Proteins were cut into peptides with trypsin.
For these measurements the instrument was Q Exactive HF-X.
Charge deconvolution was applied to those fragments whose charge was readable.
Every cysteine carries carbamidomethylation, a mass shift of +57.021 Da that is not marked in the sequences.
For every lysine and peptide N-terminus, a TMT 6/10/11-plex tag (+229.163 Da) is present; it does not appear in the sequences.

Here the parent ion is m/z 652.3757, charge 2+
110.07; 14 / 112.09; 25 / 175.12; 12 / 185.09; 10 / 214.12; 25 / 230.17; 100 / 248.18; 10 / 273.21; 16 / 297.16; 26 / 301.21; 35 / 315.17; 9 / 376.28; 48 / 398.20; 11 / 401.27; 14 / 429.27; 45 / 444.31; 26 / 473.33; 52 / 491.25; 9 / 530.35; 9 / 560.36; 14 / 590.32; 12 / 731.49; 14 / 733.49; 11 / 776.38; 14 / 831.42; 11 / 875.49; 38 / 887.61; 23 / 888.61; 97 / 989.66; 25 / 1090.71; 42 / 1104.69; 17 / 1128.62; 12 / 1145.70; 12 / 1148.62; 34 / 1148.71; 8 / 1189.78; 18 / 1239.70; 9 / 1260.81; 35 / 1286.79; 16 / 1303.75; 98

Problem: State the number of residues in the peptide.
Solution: Residues: 8.

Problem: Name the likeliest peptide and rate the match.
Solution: AQPSMSPK
Match confidence: very high

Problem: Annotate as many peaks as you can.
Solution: 230.17 whole tag | 273.21 a1 | 301.21 b1 | 376.28 y1 | 401.27 a2 | 429.27 b2 | 473.33 y2 | 560.36 y3 | 831.42 b6 | 875.49 y6 | 1303.75 p

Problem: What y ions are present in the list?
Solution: y1, y2, y3 and y6.

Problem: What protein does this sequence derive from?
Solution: Cytoplasmic 60S subunit biogenesis factor ZNF622 (ZNF622, Q969S3), residues 138 to 145.

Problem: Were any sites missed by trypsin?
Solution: No missed sites.

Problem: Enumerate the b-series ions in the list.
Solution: b1, b2 and b6.